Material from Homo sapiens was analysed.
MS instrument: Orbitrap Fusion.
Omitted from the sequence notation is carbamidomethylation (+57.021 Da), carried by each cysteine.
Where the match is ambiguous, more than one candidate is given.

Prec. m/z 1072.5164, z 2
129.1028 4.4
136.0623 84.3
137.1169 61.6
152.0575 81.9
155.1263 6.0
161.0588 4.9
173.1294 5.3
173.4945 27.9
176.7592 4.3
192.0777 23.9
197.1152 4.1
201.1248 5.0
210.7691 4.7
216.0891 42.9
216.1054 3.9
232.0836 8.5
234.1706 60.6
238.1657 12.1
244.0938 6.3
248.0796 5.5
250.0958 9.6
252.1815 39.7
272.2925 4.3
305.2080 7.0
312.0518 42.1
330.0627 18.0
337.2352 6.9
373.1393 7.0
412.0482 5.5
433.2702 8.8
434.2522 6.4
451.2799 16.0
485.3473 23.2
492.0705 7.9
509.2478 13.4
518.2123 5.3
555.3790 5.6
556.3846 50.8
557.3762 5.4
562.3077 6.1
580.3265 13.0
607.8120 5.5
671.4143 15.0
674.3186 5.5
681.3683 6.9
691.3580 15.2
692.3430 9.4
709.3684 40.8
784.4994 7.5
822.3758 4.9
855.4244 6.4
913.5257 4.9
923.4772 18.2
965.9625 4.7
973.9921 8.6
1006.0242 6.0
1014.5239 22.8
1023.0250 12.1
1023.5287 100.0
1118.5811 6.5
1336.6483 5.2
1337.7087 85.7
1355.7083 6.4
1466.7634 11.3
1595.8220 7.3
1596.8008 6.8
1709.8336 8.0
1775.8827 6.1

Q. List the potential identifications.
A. VTK[+8.0142]NEEPS[+79.9663]EEEIDAPK[+8.0142]PK[+8.0142] (0.99)

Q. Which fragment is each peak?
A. [(1023.5287, "precursor-H3PO4++"), (1337.7087, "y(12)-H3PO4"), (137.1169, "y(1)-H2O"), (234.1706, "y(2)-H2O"), (556.3846, "y(5)"), (709.3684, "b(6)"), (252.1815, "y(2)"), (485.3473, "y(4)"), (923.4772, "y(16)-H3PO4++"), (451.2799, "b(4)"), (691.3580, "b(6)-H2O"), (671.4143, "y(6)"), (509.2478, "internal K[+8.0142]NEE"), (580.3265, "b(5)"), (238.1657, "internal TK[+8.0142]"), (1466.7634, "y(13)-H3PO4"), (692.3430, "b(6)-NH3"), (433.2702, "b(4)-H2O"), (973.9921, "y(17)-H3PO4++"), (1709.8336, "y(15)-H3PO4"), (784.4994, "y(7)"), (373.1393, "internal NEE"), (305.2080, "internal APK[+8.0142]"), (337.2352, "b(3)"), (681.3683, "a(6)"), (855.4244, "y(15)-H3PO4++"), (434.2522, "b(4)-NH3"), (244.0938, "internal NE"), (562.3077, "b(5)-H2O"), (155.1263, "y(1)"), (173.1294, "a(2)"), (201.1248, "b(2)")]

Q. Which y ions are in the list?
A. y1, y2, y4, y5, y6 and y7.

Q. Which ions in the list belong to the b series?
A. b2, b3, b4, b5 and b6.

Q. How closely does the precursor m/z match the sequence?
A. Taking 1072.5147 as the calculated m/z, the error equals +1.6 ppm.

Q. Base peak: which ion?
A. m/z 1023.5287 is precursor-H3PO4++: the whole peptide after loss of phosphoric acid.